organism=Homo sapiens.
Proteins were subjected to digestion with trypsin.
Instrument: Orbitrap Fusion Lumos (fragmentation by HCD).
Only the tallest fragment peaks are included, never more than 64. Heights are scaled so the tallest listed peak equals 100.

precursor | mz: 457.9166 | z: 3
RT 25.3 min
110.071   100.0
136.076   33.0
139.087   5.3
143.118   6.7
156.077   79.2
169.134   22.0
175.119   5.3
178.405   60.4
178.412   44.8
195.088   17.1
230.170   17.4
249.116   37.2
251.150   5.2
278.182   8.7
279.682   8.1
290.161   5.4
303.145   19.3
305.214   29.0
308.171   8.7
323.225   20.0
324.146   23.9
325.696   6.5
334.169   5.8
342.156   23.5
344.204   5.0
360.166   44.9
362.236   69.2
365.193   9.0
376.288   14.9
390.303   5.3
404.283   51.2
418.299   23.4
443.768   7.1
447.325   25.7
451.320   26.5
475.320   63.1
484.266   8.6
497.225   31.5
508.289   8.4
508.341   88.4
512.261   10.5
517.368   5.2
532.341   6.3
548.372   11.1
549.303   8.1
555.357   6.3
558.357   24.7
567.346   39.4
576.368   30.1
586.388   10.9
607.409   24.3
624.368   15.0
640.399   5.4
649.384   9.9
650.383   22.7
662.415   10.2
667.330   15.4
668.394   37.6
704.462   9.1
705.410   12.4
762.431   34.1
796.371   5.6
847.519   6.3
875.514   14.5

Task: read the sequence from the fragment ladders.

Since the precursor at m/z 457.9166 has charge 3+, its neutral mass is 1370.728 Da.

y ladder from the C-terminus, baseline water + proton = 19.018:
y1 156.077: +137.059 = H
y2 303.145: +147.068 = F
y3 360.166: +57.021 = G
y4 497.225: +137.059 = H
y6 667.330: +170.105 = maybe A + V, or G + L/I; order not shown
y7 796.371: +129.041 = E
Final y -> MH+: 575.36 = an unresolved gap

b series, reading in from the N-terminus, initial value a proton (1.007):
b1 362.236: +361.229 = G with the terminal +304.21
b2 475.320: +113.084 = L/I
b3 576.368: +101.048 = T
b4 705.410: +129.042 = E
b5 762.431: +57.021 = G
b6 875.514: +113.083 = L/I

The matched peptide reads [+304.2071]-GLTEGLHGFH and has a calculated mass of 1370.727 Da. Caveat: nothing in these steps tells L from I.

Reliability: 99%
Fragment matches: imm(H) = 110.071; y1 = 156.077; b1 = 362.236; b2 = 475.320; y3 = 360.166; y4²⁺ = 249.116; b5 = 762.431; y4 = 497.225; b3 = 576.368; whole tag = 305.214; a2 = 447.325; b3-H2O = 558.357; y3-H2O = 342.156; y2 = 303.145; int HG = 195.088; y6 = 667.330; b6 = 875.514; b4 = 705.410; a3 = 548.372; int GLHG = 365.193; int GLH = 308.171; a6 = 847.519; y6²⁺ = 334.169; y7 = 796.371; int LH = 251.150